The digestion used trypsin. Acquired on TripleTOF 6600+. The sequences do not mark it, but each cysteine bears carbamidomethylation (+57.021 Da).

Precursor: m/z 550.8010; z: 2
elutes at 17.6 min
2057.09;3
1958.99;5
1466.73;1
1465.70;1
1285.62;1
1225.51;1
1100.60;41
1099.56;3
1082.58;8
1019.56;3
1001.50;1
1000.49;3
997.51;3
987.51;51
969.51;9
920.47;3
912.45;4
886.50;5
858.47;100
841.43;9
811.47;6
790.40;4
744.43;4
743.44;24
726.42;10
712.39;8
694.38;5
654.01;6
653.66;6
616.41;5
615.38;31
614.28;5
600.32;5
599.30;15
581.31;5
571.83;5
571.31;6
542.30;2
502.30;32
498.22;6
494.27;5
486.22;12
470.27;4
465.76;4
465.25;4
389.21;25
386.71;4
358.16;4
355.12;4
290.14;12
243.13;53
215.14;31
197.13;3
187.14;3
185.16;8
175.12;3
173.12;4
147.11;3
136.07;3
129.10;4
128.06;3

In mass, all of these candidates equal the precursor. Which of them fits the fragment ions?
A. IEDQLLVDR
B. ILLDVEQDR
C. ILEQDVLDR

A, which is IEDQLLVDR.

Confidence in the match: high
Peak annotations: 290.14 [y2], 389.21 [y3], 502.30 [y4], 615.38 [y5], 743.44 [y6], 858.47 [y7], 987.51 [y8], 243.13 [b2], 358.16 [b3], 486.22 [b4], 599.30 [b5], 712.39 [b6], 726.42 [y6-NH3], 841.43 [y7-NH3], 969.51 [y8-H2O], 694.38 [b6-H2O], 215.14 [a2], 571.31 [a5], 542.30 [prec-NH3^2], 1100.60 [prec]